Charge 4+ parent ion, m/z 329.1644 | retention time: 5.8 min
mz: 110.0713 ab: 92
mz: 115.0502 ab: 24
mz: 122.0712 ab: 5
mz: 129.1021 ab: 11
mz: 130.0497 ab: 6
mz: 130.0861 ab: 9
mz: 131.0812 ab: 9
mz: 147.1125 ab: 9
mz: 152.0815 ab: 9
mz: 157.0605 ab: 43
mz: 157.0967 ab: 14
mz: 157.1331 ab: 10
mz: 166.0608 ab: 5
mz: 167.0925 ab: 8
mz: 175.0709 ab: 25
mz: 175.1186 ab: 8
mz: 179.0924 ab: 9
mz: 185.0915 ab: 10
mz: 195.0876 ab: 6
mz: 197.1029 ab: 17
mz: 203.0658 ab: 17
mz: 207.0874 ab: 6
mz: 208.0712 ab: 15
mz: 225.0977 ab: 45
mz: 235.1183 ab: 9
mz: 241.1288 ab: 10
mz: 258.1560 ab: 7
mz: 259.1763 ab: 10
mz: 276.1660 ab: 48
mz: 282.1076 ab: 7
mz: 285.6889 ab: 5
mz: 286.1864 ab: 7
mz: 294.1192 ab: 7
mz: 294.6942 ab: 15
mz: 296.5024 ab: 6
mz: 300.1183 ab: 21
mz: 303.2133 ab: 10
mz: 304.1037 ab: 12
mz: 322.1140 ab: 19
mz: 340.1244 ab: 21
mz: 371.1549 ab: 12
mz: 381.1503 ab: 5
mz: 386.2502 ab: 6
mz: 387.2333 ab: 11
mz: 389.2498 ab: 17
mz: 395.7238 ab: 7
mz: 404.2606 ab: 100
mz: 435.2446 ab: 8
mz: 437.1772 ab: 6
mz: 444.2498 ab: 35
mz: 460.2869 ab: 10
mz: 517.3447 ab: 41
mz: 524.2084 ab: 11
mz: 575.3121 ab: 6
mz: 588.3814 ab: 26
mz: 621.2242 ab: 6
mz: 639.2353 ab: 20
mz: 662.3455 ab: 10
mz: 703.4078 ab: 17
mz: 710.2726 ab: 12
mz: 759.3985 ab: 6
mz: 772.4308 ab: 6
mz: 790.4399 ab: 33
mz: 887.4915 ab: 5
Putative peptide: SDSHPSDALTRK (90%)
Modifications: none | Theoretical neutral mass: 1312.6371 Da | Mass error: -6.6 ppm | Explained intensity: 69% | Bond coverage: 9 of 11 | From protein: Very long-chain specific acyl-CoA dehydrogenase, mitochondrial (ACADVL, P49748) | Species: Homo sapiens | Stretches of unproven order: S1-D2, S3-H4
Explained peaks: 110.07 -> imm(H); 129.10 -> y1-H2O; 130.09 -> y1-NH3; 147.11 -> y1; 157.10 -> int PS-CO; 175.07 -> a2; 185.09 -> int PS; 197.10 -> int SH-CO; 203.07 -> b2; 207.09 -> int SH-H2O; 225.10 -> int SH; 235.12 -> int HP; 258.16 -> int TR; 259.18 -> y4^2; 282.11 -> int PSD-H2O; 285.69 -> y5-H2O^2; 286.19 -> y2-NH3; 294.69 -> y5^2; 296.50 -> y8^3; 300.12 -> int PSD; 303.21 -> y2; 322.11 -> int DSH-H2O; 340.12 -> int DSH; 371.15 -> int PSDA; 386.25 -> y3-H2O; 387.23 -> y3-NH3; 395.72 -> y7^2; 404.26 -> y3; 435.24 -> y8-H2O^2; 437.18 -> int DSHP; 444.25 -> y8^2; 517.34 -> y4; 524.21 -> b5; 588.38 -> y5; 703.41 -> y6; 772.43 -> y7-H2O; 790.44 -> y7; 887.49 -> y8

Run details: Sample source (organism): Homo sapiens. Experimental condition: method: Q Exactive, LC-MS/MS. Peptides were generated by digestion with trypsin. Ion dissociation was performed by HCD.